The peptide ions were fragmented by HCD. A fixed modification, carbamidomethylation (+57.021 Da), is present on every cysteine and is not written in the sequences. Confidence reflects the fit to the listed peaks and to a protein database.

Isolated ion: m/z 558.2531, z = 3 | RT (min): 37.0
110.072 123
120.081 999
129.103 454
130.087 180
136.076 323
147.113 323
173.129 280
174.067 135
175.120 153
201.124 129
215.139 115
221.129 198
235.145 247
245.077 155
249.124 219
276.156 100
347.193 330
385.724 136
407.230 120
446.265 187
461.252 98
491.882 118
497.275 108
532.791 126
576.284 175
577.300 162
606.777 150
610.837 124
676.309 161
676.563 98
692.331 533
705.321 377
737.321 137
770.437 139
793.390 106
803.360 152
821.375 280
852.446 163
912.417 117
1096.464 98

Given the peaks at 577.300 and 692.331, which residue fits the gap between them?
gap=115.031; residue=aspartate (D); residue mass=115.027

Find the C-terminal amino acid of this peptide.
Lysine (K).

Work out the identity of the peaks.
mz,ion
120.081,imm(F)
692.331,y6
129.103,y1-H2O
705.321,b6
347.193,y3
147.113,y1
821.375,y7
446.265,y4
130.087,y1-NH3
576.284,b5
577.300,y5
245.077,internal-DE
803.360,y7-H2O
276.156,y2
1096.464,b9
461.252,b4

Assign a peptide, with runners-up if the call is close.
KFNADEFEDMVAEK
Chance of being right: 90%

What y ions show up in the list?
y1, y2, y3, y4, y5, y6 and y7.

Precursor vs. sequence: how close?
The deviation from the calculated m/z of 558.2556 is -4.5 ppm.

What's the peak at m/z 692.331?
m/z 692.331 is assigned as y6, that is, the last 6 residues (DMVAEK), charge 1+.

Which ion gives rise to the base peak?
That's imm(F) at m/z 120.081, in other words the immonium ion of phenylalanine.